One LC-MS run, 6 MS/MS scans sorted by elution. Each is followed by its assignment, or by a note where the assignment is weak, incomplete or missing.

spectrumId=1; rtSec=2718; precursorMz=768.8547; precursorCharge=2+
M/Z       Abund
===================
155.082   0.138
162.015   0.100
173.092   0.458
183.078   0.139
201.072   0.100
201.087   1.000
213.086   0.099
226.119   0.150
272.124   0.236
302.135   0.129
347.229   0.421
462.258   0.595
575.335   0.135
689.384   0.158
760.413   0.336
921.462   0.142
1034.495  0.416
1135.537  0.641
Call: EAAETNC(+57.02)ANIDSIK selected as M+1
Certainty: 99%
Other contenders: none in contention
Fragment assignments: a2 at 173.092, b2-H2O at 183.078, b2 at 201.087, b3 at 272.124, internal-AET at 302.135, y3 at 347.229, y4 at 462.258, y5 at 575.335, y6 at 689.384, y7 at 760.413, y9 at 1034.495, y10 at 1135.537

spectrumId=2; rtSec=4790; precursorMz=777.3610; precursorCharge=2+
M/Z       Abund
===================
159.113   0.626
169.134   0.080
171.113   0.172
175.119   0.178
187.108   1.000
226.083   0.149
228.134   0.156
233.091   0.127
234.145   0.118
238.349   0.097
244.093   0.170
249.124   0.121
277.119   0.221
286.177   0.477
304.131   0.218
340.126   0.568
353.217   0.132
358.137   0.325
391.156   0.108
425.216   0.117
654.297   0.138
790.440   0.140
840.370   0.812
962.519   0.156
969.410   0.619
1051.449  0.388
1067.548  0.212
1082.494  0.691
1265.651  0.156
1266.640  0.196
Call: ENNLLEGENMSFR selected as M+1
Certainty: 99%
Other contenders: none in contention
Fragment assignments: y1 at 175.119, b2-H2O at 226.083, internal-NL at 228.134, b2 at 244.093, b3-H2O at 340.126, b3 at 358.137, y5 at 654.297, y7 at 840.370, y8 at 969.410, y9 at 1082.494

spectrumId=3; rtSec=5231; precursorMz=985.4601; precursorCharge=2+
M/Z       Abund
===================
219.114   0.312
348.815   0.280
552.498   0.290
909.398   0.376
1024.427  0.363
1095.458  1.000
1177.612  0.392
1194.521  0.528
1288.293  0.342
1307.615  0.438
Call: FAGSATQLVADVDC(+57.02)TTEGK
Certainty: 90%
Other contenders: none in contention
Fragment assignments: b2 at 219.114, y8 at 909.398, y9 at 1024.427, y10 at 1095.458, y11 at 1194.521, y12 at 1307.615

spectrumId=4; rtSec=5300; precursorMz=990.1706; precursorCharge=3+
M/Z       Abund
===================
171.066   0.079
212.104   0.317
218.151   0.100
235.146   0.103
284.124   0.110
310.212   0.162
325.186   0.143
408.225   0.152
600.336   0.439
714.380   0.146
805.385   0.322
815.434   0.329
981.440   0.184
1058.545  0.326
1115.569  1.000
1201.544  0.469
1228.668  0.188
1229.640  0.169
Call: GSGGSDADKPLTDPNLTLIGGSVTNPADVAK selected as M+1
Certainty: 90%
Other contenders: none in contention
Fragment assignments: internal-PN at 212.104, y2 at 218.151, internal-PAD at 284.124, internal-PNL at 325.186, y8²⁺ at 408.225, y6 at 600.336, y7 at 714.380, b17-NH3²⁺ at 805.385, y8 at 815.434, y11 at 1058.545, y12 at 1115.569, b13 at 1201.544, y13 at 1228.668

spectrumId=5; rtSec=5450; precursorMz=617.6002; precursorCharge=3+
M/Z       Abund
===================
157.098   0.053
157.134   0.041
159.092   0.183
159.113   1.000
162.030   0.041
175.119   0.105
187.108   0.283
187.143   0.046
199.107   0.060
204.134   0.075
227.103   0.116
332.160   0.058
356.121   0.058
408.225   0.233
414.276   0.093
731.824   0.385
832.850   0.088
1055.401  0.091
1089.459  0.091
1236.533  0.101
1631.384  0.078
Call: SVSDPEFC(+57.02)DGLVDGFGK, carrying a sodium ion in place of a proton (+21.982 Da) at an undetermined site
Certainty: 40%
Other contenders: none in contention
Fragment assignments: a2 at 159.113, b2 at 187.108, internal-PE-CO at 199.107, y2 at 204.134, internal-PE at 227.103, y4 at 408.225, y13²⁺ at 731.824, y15²⁺ at 832.850, y10 at 1089.459, y11 at 1236.533

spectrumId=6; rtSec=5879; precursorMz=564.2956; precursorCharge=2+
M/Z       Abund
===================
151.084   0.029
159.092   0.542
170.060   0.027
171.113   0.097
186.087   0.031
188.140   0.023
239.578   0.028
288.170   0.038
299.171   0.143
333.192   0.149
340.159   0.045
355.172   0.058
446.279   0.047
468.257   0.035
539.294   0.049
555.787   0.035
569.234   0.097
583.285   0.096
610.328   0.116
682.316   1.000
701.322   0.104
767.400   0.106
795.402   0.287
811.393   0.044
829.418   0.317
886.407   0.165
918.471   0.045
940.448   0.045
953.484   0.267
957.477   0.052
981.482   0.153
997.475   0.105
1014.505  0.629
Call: LGQFVDIWK + a sodium ion in place of a proton (+21.982 Da) (site open)
Certainty: 90%
Other contenders: none in contention
Fragment assignments: imm(W) at 159.092, b2 at 171.113, internal-GQ at 186.087, b3 at 299.171, y2 at 333.192, y3 at 446.279, precursor-NH3²⁺ at 555.787, y4 at 583.285, b6 at 682.316, b7 at 795.402, y6 at 829.418, y7-NH3 at 940.448, a8 at 953.484, y7 at 957.477, b8 at 981.482, y8-NH3 at 997.475, y8 at 1014.505

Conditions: Conditions of this sample: organism: Thalassiosira pseudonana; strain: CCMP1335; material: whole cells; treatment: cobalt added (no zinc); time: log phase; medium: EDTA-buffered trace metal seawater medium. Cleavage enzyme: trypsin. Which instrument? Q Exactive.